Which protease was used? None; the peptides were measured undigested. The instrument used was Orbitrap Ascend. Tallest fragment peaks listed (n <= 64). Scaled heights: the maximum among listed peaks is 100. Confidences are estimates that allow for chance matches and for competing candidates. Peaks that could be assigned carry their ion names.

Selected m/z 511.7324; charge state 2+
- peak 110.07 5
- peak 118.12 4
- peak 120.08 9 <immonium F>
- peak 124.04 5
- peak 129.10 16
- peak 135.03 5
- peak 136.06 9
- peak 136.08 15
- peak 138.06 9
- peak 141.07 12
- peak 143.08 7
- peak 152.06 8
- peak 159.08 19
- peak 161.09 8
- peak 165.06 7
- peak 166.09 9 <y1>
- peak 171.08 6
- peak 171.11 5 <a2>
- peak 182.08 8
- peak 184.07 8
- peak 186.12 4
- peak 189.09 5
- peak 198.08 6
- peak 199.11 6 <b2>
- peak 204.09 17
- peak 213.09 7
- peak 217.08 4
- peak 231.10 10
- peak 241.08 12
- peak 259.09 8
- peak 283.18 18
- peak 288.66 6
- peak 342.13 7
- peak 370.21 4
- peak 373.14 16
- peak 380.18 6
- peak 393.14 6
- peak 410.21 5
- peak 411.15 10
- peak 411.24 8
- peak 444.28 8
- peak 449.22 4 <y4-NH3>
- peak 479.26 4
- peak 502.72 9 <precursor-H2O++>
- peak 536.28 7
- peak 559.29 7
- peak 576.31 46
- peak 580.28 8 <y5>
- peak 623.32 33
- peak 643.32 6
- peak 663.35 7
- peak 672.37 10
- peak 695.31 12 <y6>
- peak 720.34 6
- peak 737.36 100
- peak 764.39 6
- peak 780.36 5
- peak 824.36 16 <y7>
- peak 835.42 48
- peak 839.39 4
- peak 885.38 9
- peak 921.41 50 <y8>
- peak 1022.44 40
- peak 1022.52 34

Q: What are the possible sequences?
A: TPEDNGRSF
Assignment confidence: 99%
Close rivals: none
Another precursor seems to contribute: GEVNSRPTY, charge 2, m/z 511.75; its peaks: y1 at 182.08, y3 at 380.18, y4 at 536.28, y5 at 623.32, b6 at 643.32, y6 at 737.36